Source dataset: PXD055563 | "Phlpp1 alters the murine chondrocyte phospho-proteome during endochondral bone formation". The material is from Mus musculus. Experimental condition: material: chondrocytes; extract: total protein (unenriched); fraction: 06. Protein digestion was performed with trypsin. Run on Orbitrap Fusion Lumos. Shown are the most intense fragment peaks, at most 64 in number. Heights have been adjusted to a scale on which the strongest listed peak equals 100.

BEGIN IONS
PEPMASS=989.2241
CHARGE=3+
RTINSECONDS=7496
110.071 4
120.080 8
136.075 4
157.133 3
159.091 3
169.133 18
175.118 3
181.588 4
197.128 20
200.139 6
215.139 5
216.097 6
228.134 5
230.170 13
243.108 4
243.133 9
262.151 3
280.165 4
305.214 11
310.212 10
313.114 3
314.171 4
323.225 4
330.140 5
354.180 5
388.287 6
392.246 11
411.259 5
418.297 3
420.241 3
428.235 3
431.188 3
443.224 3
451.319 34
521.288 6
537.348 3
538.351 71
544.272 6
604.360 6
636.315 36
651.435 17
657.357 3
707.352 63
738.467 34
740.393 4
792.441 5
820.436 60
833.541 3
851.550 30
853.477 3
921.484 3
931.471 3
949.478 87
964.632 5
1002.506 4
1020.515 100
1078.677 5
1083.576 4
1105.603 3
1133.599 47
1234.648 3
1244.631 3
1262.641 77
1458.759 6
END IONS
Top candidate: (tmtpro)-SEDALEALEPVLTSQNILSISK(tmtpro)
Conf.: confident
Molecular formula: C118[13C]14H223N27[15N]4O44
Precursor error: -0.4 ppm
Matched intensity: 89%
Bond coverage: 17 of 21
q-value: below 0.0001
Neutral mass: 2964.650 Da
Peak labels:
* 451.32 = y1 +K(tmtpro)
* 538.35 = y2 +S
* 651.44 = y3 +I
* 738.47 = y4 +S
* 851.55 = y5 +L
* 964.63 = y6 +I
* 1078.68 = y7 +N
* 392.25 = b1 +(tmtpro)-S
* 521.29 = b2 +E
* 636.32 = b3 +D
* 707.35 = b4 +A
* 820.44 = b5 +L
* 949.48 = b6 +E
* 1020.52 = b7 +A
* 1133.60 = b8 +L
* 1262.64 = b9 +E
* 1458.76 = b11 +PV
* 833.54 = y5-H2O
* 931.47 = b6-H2O
* 1002.51 = b7-H2O
* 1244.63 = b9-H2O
* 792.44 = a5
* 921.48 = a6
* 1105.60 = a8
* 1234.65 = a9
* 169.13 = PV-CO internal
* 197.13 = PV internal
* 200.14 = NI-CO internal
* 215.14 = LT internal
* 216.10 = SQ internal
* 228.13 = NI internal
* 243.11 = QN internal
* 243.13 = LE internal
* 310.21 = PVL internal
* 314.17 = ALE internal
* 330.14 = SQN internal
* 411.26 = PVLT internal
* 431.19 = TSQN internal
* 443.22 = SQNI internal
* 305.21 = intact tag